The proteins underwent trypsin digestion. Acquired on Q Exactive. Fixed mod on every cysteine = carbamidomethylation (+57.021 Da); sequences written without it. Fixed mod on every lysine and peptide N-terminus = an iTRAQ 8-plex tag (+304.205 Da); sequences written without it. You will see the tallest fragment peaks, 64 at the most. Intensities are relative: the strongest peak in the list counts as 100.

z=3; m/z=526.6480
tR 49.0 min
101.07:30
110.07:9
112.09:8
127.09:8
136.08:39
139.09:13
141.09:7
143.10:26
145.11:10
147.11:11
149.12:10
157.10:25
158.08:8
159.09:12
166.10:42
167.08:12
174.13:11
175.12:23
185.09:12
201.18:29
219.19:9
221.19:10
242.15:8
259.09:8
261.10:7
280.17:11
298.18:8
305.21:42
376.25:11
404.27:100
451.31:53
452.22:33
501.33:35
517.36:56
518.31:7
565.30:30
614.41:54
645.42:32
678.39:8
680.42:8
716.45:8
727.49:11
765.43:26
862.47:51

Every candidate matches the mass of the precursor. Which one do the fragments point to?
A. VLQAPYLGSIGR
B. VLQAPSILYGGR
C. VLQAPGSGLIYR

B, namely VLQAPSILYGGR. Matched ions (b and y): 7 for A, 10 for B and 7 for C.

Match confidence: 99%
Fragment matches: 404.27: b1, 517.36: b2, 862.47: y8, 305.21: cleaved tag, 136.08: immonium Y, 452.22: y4, 645.42: b3, 101.07: immonium Q, 565.30: y5, 765.43: y7, 157.10: internal PS-CO, 175.12: y1, 167.08: internal PS-H2O, 185.09: internal PS, 112.09: immonium R-NH3, 678.39: y6, 242.15: internal LQ, 716.45: b4